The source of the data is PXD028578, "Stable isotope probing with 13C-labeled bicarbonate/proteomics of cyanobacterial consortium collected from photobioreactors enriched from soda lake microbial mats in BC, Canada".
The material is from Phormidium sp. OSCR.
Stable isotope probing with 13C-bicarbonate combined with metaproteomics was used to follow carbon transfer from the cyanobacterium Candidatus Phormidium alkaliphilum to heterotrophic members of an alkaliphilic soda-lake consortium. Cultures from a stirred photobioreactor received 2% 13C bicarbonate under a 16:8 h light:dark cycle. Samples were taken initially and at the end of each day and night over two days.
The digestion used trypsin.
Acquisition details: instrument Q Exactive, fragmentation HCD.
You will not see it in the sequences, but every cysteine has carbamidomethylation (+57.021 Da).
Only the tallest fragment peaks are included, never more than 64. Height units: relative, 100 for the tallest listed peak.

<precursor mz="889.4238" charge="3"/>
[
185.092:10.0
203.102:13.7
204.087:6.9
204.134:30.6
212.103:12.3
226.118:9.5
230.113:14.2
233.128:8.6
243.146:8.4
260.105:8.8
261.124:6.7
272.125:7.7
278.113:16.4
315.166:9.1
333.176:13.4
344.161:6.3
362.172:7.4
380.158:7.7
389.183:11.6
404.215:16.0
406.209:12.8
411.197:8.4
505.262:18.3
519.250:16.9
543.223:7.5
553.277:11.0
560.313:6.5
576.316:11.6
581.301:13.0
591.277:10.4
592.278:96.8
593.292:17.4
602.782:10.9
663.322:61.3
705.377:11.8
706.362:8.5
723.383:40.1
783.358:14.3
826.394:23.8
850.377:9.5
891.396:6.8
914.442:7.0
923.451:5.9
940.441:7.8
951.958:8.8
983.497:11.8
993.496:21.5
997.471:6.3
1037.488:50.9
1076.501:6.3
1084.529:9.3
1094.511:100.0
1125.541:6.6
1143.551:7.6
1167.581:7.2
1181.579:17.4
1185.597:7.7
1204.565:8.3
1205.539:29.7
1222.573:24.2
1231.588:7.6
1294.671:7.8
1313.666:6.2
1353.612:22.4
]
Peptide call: AVYNKFPYTTQMQGPNYASTAEGK
Est. probability: 99%
Mods: none
Formula: C119H176N30O38S
Theoretical neutral mass: 2665.2483 Da
Matched intensity: 69%
Residues whose order the peaks leave open: A1-K5, P7-Y8, A18-S19, G23-K24
Identified fragments: 1094.51 = y11 | 663.32 = y7 | 1037.49 = y10 | 723.38 = b6 | 204.13 = y2 | 1205.54 = y12-NH3 | 1222.57 = y12 | 826.39 = y8 | 1353.61 = y13 | 505.26 = y5 | 519.25 = y10(2+) | 278.11 = internal YN | 404.22 = y4 | 783.36 = y15-NH3(2+) | 230.11 = internal TQ | 203.10 = internal TT | 333.18 = y3 | 406.21 = internal YNK | 212.10 = internal PN | 983.50 = b8 | 705.38 = b6-H2O | 576.32 = b5 | 553.28 = internal YNKF | 602.78 = y12-H2O(2+) | 591.28 = internal PYTTQ | 185.09 = internal TT-H2O | 315.17 = y3-H2O | 260.11 = internal QM | 233.13 = internal PY-CO | 706.36 = b6-NH3 | 243.15 = internal NK | 1204.57 = y12-H2O | 940.44 = y9 | 1185.60 = b10 | 362.17 = internal PYT | 1167.58 = b10-H2O | 261.12 = internal PY | 1076.50 = y11-H2O | 344.16 = internal PYT-H2O | 1313.67 = b11